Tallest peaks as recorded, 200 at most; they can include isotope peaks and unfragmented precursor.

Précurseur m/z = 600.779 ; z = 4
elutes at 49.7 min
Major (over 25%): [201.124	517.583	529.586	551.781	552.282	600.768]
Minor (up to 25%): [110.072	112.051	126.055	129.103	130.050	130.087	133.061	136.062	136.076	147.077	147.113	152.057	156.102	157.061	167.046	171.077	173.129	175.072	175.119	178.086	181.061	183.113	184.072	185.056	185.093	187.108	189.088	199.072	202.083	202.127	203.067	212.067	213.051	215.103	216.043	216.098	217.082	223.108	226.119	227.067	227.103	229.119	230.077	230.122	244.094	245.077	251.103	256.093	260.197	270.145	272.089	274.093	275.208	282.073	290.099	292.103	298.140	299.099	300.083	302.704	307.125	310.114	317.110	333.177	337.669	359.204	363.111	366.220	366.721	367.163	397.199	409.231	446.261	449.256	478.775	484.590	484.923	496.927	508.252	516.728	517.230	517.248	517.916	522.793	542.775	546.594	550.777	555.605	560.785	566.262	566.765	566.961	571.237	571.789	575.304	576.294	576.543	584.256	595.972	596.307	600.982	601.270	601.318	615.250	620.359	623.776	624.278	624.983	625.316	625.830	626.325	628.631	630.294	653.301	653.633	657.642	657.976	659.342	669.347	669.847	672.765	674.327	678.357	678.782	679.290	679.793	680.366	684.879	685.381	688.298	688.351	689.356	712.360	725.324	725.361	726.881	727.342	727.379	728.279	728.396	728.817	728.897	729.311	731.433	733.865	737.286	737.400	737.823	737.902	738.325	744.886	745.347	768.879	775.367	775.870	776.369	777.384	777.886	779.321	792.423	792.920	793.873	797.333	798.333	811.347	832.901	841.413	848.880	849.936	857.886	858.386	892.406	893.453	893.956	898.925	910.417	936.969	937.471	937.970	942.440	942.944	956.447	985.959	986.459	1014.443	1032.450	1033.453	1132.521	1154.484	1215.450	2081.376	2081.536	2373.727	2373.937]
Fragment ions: 175.119 y(1) +R; 409.231 y(3) +PH; 731.433 y(6) +PPK; 366.220 y(6)^2; 576.294 y(9)^2 +RPS[+79.9663]; 625.830 y(10)^2 +V; 669.347 y(11)^2 +S; 733.865 y(12)^2 +E; 777.384 y(13)^2 +S; 841.413 y(14)^2 +Q; 898.925 y(15)^2 +D; 942.440 y(16)^2 +S; 628.631 y(16)^3; 985.959 y(17)^2 +S; 657.642 y(17)^3; 230.077 b(2) +ND; 317.110 b(3) +S; 449.256 y(8)-H3PO4^2; 620.359 y(11)-H3PO4^2; 684.879 y(12)-H3PO4^2; 725.361 y(12)-NH3^2; 728.396 y(13)-H3PO4^2; 792.423 y(14)-H3PO4^2; 832.901 y(14)-NH3^2; 849.936 y(15)-H3PO4^2; 893.453 y(16)-H3PO4^2; 936.969 y(17)-H3PO4^2; 212.067 b(2)-H2O; 213.051 b(2)-NH3; 299.099 b(3)-H2O; 300.083 b(3)-NH3; 202.083 a(2); 110.072 immonium H; 366.721 y(6)^2 isotope; 657.976 y(17)^3 isotope; 669.847 y(11)^2 isotope; 685.381 y(12)-H3PO4^2 isotope; 728.897 y(13)-H3PO4^2 isotope; 777.886 y(13)^2 isotope; 792.920 y(14)-H3PO4^2 isotope; 893.956 y(16)-H3PO4^2 isotope; 937.471 y(17)-H3PO4^2 isotope; 937.970 y(17)-H3PO4^2 2nd isotope; 942.944 y(16)^2 isotope; 986.459 y(17)^2 isotope
What it could be:
1) NDSLSSDQSESVRPS[+79.9663]PPKPHR (98%)
PTMs: phosphorylation on S15 | Chemical formula: C95H155N32O39P | Theoretical neutral mass: 2399.0867 Da | Backbone bonds with an ion: 14 of 20 | From protein: Regulating synaptic membrane exocytosis protein 1 (RIMS1, Q86UR5) | Organism: Homo sapiens | Neutral mass: 2399.087 Da | Order not shown by the fragments: N1-D2, R13-S15, P16-K18, P19-H20

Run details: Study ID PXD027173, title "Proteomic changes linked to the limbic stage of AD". The sample originates from Homo sapiens. Recorded for this sample: material: brain tissue, hippocampal formation; clinical group: Alzheimer's disease (Braak stage III-IV); extract: Fe(III)-IMAC phosphopeptide enrichment. The peptides come from proteins digested with trypsin. Fragmentation by HCD; spectra measured on Q Exactive HF.